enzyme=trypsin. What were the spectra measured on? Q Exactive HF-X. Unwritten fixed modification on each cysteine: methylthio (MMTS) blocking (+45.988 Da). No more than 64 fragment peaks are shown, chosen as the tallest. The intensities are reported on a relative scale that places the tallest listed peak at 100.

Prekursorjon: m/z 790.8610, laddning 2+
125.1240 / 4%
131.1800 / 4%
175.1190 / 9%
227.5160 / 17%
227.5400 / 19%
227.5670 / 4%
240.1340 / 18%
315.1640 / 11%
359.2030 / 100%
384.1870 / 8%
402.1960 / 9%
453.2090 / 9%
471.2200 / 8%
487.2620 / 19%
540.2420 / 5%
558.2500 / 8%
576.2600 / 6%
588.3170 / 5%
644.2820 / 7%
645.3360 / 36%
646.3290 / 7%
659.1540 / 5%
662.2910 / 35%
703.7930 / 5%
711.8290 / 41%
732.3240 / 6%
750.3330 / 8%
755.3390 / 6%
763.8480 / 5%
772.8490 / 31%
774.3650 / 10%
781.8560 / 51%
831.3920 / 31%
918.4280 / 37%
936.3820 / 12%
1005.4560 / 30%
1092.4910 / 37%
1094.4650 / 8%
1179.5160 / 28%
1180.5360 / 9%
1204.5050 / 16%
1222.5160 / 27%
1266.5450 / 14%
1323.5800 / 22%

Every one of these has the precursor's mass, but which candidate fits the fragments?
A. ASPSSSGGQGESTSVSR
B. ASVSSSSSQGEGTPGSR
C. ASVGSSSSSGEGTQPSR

ASVGSSSSSGEGTQPSR, candidate C. Ion types: b and y; matched: 4 for A, 5 for B and 23 for C.

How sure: 99%
Assigned peaks: 175.1190 (y(1)) | 240.1340 (b(3)-H2O) | 315.1640 (b(4)) | 359.2030 (y(3)) | 384.1870 (b(5)-H2O) | 402.1960 (b(5)) | 471.2200 (b(6)-H2O) | 487.2620 (y(4)) | 558.2500 (b(7)-H2O) | 576.2600 (b(7)) | 588.3170 (y(5)) | 645.3360 (y(6)) | 662.2910 (y(14)++) | 711.8290 (y(15)++) | 732.3240 (b(9)-H2O) | 750.3330 (b(9)) | 755.3390 (y(16)++) | 774.3650 (y(7)) | 781.8560 (prec-H2O++) | 831.3920 (y(8)) | 918.4280 (y(9)) | 936.3820 (b(11)) | 1005.4560 (y(10)) | 1092.4910 (y(11)) | 1094.4650 (b(13)) | 1179.5160 (y(12)) | 1204.5050 (b(14)-H2O) | 1222.5160 (b(14)) | 1266.5450 (y(13)) | 1323.5800 (y(14))